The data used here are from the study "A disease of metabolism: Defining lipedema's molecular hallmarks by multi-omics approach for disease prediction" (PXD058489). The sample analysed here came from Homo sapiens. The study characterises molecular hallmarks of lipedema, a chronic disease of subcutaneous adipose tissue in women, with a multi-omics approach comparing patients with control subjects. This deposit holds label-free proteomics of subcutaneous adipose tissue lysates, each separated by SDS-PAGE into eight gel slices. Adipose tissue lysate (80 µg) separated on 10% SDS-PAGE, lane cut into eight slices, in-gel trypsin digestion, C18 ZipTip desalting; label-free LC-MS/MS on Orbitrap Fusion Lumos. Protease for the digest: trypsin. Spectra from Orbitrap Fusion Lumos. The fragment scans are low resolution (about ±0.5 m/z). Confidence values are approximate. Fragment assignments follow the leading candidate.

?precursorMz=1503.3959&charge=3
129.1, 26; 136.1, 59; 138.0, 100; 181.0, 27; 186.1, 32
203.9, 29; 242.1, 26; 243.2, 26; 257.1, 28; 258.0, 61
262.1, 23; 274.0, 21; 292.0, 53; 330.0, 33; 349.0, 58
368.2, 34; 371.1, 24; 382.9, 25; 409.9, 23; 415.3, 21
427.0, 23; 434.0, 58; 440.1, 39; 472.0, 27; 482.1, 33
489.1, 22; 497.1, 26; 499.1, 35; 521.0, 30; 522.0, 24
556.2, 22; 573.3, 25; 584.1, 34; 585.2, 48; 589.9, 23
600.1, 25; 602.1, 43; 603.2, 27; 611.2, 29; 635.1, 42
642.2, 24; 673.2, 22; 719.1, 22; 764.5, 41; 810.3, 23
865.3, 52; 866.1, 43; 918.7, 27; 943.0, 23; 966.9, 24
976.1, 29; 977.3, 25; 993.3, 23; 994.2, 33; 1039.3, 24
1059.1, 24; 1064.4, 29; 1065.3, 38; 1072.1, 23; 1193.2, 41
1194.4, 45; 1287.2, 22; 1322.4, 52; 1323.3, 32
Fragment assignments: 129.1 (y1-H2O) | 136.1 (imm. Y) | 242.1 (y2-H2O) | 274.0 (b2-H2O) | 292.0 (b2) | 349.0 (b3) | 382.9 (y6^2) | 497.1 (y8^2) | 521.0 (y4) | 635.1 (y5) | 764.5 (y6) | 865.3 (y7) | 993.3 (y8) | 1059.1 (b20^2) | 1064.4 (y9) | 1193.2 (y10) | 1322.4 (y11) | 1323.3 (y11+i)
Shortlist:
1. YQGLQQQEAKPDGLVTDSSAELQSLEQQLEEAQTENFNIK picked at isotope +1 - 70%
2. YQGLQQ(+0.98)QEAKPDGLVTDSSAELQSLEQQLEEAQTENFNIK - 5%
3. another sequence or form - 25%